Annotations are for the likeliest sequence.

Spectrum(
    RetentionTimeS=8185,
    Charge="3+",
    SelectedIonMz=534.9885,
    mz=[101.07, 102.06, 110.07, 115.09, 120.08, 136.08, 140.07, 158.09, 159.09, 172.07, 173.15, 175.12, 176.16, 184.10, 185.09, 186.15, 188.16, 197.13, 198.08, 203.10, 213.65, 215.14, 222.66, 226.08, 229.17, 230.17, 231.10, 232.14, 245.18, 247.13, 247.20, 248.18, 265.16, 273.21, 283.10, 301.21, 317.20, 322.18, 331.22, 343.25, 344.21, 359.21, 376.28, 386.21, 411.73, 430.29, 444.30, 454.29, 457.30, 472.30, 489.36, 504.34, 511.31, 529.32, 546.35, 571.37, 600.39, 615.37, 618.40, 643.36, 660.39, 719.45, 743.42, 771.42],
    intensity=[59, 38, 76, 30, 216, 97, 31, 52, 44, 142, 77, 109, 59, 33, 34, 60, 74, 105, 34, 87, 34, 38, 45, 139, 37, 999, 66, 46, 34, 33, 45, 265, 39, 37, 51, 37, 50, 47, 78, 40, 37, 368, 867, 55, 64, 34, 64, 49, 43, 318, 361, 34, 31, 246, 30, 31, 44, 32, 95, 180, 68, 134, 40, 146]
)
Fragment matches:
y1: 376.28
y2: 489.36
y2 2+: 245.18
y3: 618.40
y4: 719.45
b1: 359.21
b2: 472.30
b3: 529.32
b4: 643.36
b5: 771.42
y3-H2O: 600.39
b2-H2O: 454.29
b3-H2O: 511.31
a1: 331.22
a2: 444.30
a4: 615.37
a5: 743.42
GN internal: 172.07
IT-H2O internal: 197.13
TE-CO internal: 203.10
IT internal: 215.14
TE internal: 231.10
imm. Q: 101.07
imm. E: 102.06
whole tag: 230.17
Top candidate: [TMT6plex]-EIGNQITELK[TMT6plex] (99%)
Modified residues: a TMT 6/10/11-plex tag on the N-terminus and a TMT 6/10/11-plex tag on K10; Monoisotopic mass: 1601.9394 Da; Explained intensity: 66%; Protein match: DUF4079 domain-containing protein (EMIHUDRAFT_415582, R1CWY1); Protein positions: 107-116; Organism: Emiliania huxleyi; Observed mass: 1601.944 Da

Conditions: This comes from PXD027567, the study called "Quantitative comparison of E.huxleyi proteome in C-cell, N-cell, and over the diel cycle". The sample is from Emiliania huxleyi. The digestion used trypsin. Instrument: Q Exactive HF, HCD.